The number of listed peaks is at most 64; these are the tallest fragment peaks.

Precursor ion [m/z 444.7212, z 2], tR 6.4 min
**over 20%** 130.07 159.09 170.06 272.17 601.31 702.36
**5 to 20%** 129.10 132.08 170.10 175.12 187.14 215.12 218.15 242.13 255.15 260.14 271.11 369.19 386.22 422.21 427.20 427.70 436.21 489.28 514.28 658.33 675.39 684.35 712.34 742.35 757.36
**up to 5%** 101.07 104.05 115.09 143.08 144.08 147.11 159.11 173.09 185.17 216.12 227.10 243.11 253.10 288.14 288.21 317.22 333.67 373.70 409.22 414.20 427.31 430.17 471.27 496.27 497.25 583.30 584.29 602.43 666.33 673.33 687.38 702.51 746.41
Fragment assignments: {"175.12": "y(1)+", "272.17": "y(2)+", "386.22": "y(3)+", "514.28": "y(4)+", "601.31": "y(5)+", "702.36": "y(6)+", "288.14": "b(2)+", "255.15": "y(2)-NH3+", "369.19": "y(3)-NH3+", "496.27": "y(4)-H2O+", "497.25": "y(4)-NH3+", "583.30": "y(5)-H2O+", "684.35": "y(6)-H2O+", "260.14": "a(2)+", "436.21": "p-NH3++", "101.07": "imm Q", "159.09": "imm W"}
Sequence: WTSQNPR
Confidence in the match: confident, 99%
Mods: none
Elemental formula: C38H57N13O12
Matched intensity: 58%
Neutral mass: 887.428 Da

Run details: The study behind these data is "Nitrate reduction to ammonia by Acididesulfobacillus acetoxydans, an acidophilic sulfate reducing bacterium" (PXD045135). The specimen is from Acididesulfobacillus acetoxydans. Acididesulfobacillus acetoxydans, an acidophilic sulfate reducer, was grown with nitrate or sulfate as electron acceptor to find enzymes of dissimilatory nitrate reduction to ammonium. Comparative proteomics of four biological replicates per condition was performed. Digestion enzyme: trypsin. The instrument was Orbitrap Exploris 480, and the fragmentation method was HCD.